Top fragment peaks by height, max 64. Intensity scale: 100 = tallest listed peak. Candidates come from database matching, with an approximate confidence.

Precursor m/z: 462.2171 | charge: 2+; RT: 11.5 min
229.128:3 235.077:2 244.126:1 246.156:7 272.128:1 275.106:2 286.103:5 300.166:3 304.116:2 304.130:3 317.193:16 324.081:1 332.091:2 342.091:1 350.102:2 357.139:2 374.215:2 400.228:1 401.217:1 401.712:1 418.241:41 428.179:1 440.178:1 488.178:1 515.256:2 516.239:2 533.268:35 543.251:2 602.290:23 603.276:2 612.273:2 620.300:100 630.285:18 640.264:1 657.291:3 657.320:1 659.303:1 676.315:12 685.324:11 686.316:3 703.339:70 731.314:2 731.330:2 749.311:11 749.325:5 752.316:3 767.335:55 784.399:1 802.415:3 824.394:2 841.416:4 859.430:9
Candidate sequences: {"GVM[Oxidation]SDTAAR": "99%"}
Mods: oxidation on M3; Elemental formula: C35H62N12O15S; Mass error: +2.0 ppm; Bonds covered: 7 of 8; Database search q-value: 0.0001; Organism: Caulobacter vibrioides; Measured neutral mass: 922.420 Da; Order taken from the database: G1-V2
Identified fragments:
ion	m/z
y2-17	229.128
y2	246.156
internal SDT-18	286.103
y3-17	300.166
internal SDT	304.116
b3	304.130
y3	317.193
internal M[Oxidation]SD-18	332.091
internal M[Oxidation]SD	350.102
y4-18	400.228
y4-17	401.217
y4	418.241
b5-18	488.178
y5-18	515.256
y5-17	516.239
y5	533.268
y6-18	602.290
y6-17	603.276
y6	620.300
y7-64	703.339
b8	749.311
y7-18	749.325
y7	767.335

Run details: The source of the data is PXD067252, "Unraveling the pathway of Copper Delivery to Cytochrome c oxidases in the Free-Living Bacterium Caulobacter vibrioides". Derived from Caulobacter vibrioides NA1000. Conditions of this sample: strain: NA1000; material: whole cells. The protein sample was treated with trypsin for digestion. The spectra were recorded on timsTOF Pro.